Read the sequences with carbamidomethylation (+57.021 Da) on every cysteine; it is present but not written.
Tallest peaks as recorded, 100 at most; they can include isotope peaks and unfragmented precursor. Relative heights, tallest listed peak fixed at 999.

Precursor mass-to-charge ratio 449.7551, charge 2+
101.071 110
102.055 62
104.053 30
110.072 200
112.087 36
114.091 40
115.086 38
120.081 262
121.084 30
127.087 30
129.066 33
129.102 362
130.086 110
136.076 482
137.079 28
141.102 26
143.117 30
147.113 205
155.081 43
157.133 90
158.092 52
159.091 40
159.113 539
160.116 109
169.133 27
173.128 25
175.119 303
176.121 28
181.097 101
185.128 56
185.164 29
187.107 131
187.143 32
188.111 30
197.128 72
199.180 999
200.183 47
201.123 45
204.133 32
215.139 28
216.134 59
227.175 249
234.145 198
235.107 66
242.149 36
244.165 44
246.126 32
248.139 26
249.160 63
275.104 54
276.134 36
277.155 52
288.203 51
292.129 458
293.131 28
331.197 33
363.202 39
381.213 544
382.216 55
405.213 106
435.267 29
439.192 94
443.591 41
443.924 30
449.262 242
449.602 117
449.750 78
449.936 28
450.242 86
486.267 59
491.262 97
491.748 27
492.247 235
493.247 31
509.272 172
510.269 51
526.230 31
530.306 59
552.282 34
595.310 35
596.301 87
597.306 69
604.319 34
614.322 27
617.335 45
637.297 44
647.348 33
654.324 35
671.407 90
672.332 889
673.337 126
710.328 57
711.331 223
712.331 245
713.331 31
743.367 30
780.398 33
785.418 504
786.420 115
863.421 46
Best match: ILYQFSK (0.99)
Modified residues: none; Precursor mass error: -0.4 ppm; Backbone bonds with an ion: 6 of 6; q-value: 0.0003; Organism: Mus musculus; Observed mass: 897.496 Da
Interpreted peaks: immonium Q 101.07; immonium F 120.08; immonium F isotope 121.08; y1-H2O 129.10; y1-NH3 130.09; immonium Y 136.08; immonium Y isotope 137.08; y1 147.11; a2 199.18; a2 isotope 200.18; y2-H2O 216.13; b2 227.18; y2 234.15; int(FS) 235.11; int(QF-CO) 248.14; int(LY-CO) 249.16; int(QF) 276.13; int(LY) 277.16; int(YQ) 292.13; int(YQ) isotope 293.13; y3-H2O 363.20; y3 381.21; y3 isotope 382.22; int(LYQ) 405.21; y4-H2O 491.26; y4-NH3 492.25; y4-NH3 isotope 493.25; y4 509.27; int(YQFS) 526.23; int(LYQF) 552.28; y5-H2O 654.32; y5 672.33; y5 isotope 673.34; y6 785.42; y6 isotope 786.42

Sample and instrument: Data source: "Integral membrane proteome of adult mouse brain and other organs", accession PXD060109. Sample from Mus musculus. Experimental condition: genotype: wild type; material: spleen; extract: integral membrane fraction (carbonate-extracted); time: adult. Digestion enzyme: trypsin.